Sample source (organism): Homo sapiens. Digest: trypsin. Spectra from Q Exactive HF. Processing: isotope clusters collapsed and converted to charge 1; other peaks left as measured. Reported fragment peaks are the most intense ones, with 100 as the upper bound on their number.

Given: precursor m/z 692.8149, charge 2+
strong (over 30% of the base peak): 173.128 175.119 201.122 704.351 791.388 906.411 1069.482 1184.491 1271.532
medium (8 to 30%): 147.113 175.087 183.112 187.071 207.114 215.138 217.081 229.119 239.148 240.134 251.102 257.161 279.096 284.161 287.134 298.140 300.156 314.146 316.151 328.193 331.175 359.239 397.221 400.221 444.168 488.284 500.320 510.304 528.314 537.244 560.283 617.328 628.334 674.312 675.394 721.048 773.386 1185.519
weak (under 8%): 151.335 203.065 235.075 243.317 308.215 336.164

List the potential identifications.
{"LSDYDSSEEAIR": 0.99}

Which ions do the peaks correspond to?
{"906.411": "y8", "791.388": "y7", "175.119": "y1", "1271.532": "y11", "173.128": "a2", "704.351": "y6", "1184.491": "y10", "1069.482": "y9", "201.122": "b2", "251.102": "int. DY-CO", "298.140": "b3-H2O", "316.151": "b3", "488.284": "y4", "279.096": "int. DY", "183.112": "b2-H2O", "617.328": "y5", "773.386": "y7-H2O", "359.239": "y3", "217.081": "int. SE", "203.065": "int. SD"}

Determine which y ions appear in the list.
y1, y3, y4, y5, y6, y7, y8, y9, y10 and y11.